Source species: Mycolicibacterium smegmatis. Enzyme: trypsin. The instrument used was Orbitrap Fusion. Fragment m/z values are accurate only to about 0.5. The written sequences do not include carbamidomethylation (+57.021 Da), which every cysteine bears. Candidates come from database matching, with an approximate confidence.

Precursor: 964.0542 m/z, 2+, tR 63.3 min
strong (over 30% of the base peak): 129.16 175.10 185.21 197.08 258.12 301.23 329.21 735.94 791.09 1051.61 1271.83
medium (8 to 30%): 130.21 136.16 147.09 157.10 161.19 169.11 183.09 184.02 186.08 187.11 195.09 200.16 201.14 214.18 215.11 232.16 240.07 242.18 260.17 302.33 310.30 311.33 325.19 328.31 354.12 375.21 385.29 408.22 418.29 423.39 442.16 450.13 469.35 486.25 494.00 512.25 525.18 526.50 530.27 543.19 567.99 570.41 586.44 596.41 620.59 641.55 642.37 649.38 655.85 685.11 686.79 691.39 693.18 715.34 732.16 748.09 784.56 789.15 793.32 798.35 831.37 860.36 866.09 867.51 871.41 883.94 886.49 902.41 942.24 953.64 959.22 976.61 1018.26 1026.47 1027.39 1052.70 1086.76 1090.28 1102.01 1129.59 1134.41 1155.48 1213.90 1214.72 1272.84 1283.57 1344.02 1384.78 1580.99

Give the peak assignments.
{"175.10": "y(1) +R", "385.29": "y(3) +PL", "570.41": "y(5) +GK", "641.55": "y(6) +A", "867.51": "y(8) +II", "1051.61": "y(10) +SP", "526.50": "y(10)++", "1214.72": "y(11) +Y", "1271.83": "y(12) +G", "1384.78": "y(13) +I", "1580.99": "y(15) +PV", "791.09": "y(15)++", "543.19": "b(6)", "157.10": "y(1)-H2O", "258.12": "b(3)-H2O", "329.21": "b(4)-H2O", "525.18": "b(6)-H2O", "136.16": "Imm-Y", "1052.70": "y(10) 13C", "1272.84": "y(12) 13C"}

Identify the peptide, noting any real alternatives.
STSAPVIGYSPIIAGKPLR
Match confidence: 99%
Alternatives: n/a

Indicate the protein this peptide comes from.
Phosphoenolpyruvate transferase (fbiA, A0QTG2), residues 231 to 249.

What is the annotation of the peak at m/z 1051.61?
That's y(10) at m/z 1051.61, in other words the last 10 residues (SPIIAGKPLR), charge 1+.

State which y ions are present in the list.
y1, y3, y5, y6, y8, y10, y11, y12, y13 and y15.